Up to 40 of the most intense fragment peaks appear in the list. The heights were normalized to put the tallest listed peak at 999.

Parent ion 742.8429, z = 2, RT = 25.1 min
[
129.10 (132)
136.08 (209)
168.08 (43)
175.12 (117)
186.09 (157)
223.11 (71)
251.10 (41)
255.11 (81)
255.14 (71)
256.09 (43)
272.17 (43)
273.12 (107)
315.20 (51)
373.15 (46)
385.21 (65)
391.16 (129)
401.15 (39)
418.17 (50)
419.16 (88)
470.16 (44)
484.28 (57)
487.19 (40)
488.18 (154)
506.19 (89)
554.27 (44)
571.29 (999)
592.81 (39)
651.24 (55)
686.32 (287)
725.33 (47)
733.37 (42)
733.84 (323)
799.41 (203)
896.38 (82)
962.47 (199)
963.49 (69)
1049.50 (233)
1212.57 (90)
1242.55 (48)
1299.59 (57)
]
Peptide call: QGSYSYIDPNGQR (very strong)
Calculated monoisotopic mass: 1483.6692 Da
Mass error: +1.4 ppm
Matched intensity: 76%
Bond coverage: 8 of 12
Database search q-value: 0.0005
From protein: Uncharacterized protein (PSYICH_LOCUS332, A0A9P0CEX9)
Residues: 64-76
Observed mass: 1483.671 Da
Identified fragments: 175.12 is y(1) | 571.29 is y(5) | 686.32 is y(6) | 799.41 is y(7) | 962.47 is y(8) | 1049.50 is y(9) | 1212.57 is y(10) | 1299.59 is y(11) | 186.09 is b(2) | 273.12 is b(3) | 554.27 is y(5)-NH3 | 168.08 is b(2)-H2O | 255.11 is b(3)-H2O | 256.09 is b(3)-NH3 | 418.17 is b(4)-H2O | 419.16 is b(4)-NH3 | 506.19 is b(5)-NH3 | 896.38 is b(8)-H2O | 733.84 is precursor-H2O++ | 223.11 is int. SY-CO | 251.10 is int. SY | 136.08 is imm Y

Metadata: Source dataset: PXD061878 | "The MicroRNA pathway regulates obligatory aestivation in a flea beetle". The sample originates from Psylliodes chrysocephalus. Experimental condition: material: whole body, adult females (pool of 4). Proteins were subjected to digestion with trypsin. Recorded with HCD fragmentation (instrument: Q Exactive).